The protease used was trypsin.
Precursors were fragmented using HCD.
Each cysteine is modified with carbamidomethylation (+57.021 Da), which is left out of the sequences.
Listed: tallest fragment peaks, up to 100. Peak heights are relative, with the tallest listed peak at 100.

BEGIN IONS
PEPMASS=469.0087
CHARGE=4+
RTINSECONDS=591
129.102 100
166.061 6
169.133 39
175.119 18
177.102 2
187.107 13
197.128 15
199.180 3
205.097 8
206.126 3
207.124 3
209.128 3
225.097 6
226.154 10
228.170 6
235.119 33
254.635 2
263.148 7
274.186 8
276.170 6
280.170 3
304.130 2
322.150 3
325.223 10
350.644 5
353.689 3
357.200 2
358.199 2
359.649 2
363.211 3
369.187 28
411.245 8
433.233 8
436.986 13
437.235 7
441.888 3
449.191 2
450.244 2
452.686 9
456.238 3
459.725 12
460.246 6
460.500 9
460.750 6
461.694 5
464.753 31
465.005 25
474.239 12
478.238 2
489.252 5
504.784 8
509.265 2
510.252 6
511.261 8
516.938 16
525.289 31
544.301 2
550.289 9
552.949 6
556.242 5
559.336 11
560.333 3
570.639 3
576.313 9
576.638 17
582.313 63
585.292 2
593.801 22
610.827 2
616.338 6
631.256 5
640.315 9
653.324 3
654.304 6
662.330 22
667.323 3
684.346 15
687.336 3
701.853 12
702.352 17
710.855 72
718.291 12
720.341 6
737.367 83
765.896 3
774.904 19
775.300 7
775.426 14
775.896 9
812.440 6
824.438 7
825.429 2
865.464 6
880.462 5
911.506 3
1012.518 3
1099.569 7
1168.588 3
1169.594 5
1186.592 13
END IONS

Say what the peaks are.
175.119  y1
274.186  y2
411.245  y3
206.126  y3^2+
525.289  y4
263.148  y4^2+
640.315  y5
737.367  y6
369.187  y6^2+
865.464  y7
433.233  y7^2+
1099.569  y9
550.289  y9^2+
1186.592  y10
593.801  y10^2+
662.330  y11^2+
441.888  y11^3+
710.855  y12^2+
474.239  y12^3+
774.904  y13^2+
516.938  y13^3+
824.438  y14^2+
582.313  y15^3+
436.986  y15^4+
226.154  b2
325.223  b3
504.784  b9^2+
254.635  y4-NH3^2+
720.341  y6-NH3
1168.588  y10-H2O
585.292  y10-NH3^2+
653.324  y11-H2O^2+
701.853  y12-H2O^2+
765.896  y13-H2O^2+
209.128  b2-NH3
464.753  parent-NH3^4+
169.133  internal-PV-CO
197.128  internal-PV
207.124  internal-PH-CO
225.097  internal-HS
228.170  internal-VK
235.119  internal-PH
276.170  internal-FK
322.150  internal-PHS
363.211  internal-KPH
450.244  internal-KPHS
559.336  internal-PVKPH
684.346  internal-PHSSFK
437.235  y15^4+ 13C
465.005  parent-NH3^4+ 13C
702.352  y12-H2O^2+ 13C

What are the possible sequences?
- KPVKPHSSFKPDNHVR | 99%